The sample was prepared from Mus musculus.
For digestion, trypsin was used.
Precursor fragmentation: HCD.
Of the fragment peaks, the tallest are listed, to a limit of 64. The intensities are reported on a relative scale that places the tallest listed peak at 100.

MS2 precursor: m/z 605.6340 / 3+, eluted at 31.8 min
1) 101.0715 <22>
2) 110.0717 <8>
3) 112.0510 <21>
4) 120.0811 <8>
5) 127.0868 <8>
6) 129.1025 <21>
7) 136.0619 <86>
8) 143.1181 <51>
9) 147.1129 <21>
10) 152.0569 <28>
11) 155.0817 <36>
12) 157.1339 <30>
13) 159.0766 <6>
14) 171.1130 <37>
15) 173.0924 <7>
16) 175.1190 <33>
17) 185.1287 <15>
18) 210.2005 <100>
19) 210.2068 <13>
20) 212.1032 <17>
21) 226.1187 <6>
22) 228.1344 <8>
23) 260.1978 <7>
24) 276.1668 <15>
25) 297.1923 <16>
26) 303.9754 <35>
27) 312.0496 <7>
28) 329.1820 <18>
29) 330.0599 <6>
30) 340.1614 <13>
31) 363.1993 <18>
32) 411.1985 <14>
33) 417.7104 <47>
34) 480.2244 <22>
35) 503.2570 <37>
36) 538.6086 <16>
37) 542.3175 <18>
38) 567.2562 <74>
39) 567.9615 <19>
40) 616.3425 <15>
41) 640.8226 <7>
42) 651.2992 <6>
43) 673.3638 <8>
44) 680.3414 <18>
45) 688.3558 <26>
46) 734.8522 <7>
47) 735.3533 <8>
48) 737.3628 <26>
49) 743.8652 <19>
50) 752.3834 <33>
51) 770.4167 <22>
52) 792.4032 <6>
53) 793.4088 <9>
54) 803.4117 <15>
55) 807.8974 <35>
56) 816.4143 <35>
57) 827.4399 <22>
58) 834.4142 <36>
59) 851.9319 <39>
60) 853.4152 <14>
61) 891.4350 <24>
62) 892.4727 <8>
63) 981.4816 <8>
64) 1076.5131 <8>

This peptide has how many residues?
21 residues in total.

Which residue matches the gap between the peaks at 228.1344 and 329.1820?
The residue matching the gap of 101.0476 is threonine (T), residue mass 101.0477.

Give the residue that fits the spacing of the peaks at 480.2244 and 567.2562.
Between the peaks lies a gap of 87.0318, matching serine (S), for which the residue mass is 87.0320.

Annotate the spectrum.
175.1190 [y1]; 480.2244 [y4]; 567.2562 [y5]; 680.3414 [y6]; 737.3628 [y7]; 834.4142 [y8]; 417.7104 [y8 2+]; 891.4350 [y9]; 1076.5131 [y12]; 171.1130 [b2]; 228.1344 [b3]; 329.1820 [b4]; 853.4152 [b11]; 981.4816 [b13]; 503.2570 [y5-CH4SO]; 616.3425 [y6-CH4SO]; 673.3638 [y7-CH4SO]; 770.4167 [y8-CH4SO]; 827.4399 [y9-CH4SO]; 734.8522 [y17-H2O 2+]; 143.1181 [a2]; 212.1032 [internal GPG]; 226.1187 [internal PGA]; 340.1614 [internal PGAN]; 411.1985 [internal PGANA]; 735.3533 [y17-H2O 2+ isotope]

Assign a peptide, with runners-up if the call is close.
AVGTPGANAGGAGPGISAM[Oxidation]SR (confidence 99%)

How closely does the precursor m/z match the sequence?
+3.3 ppm, based on a calculated m/z of 605.6320.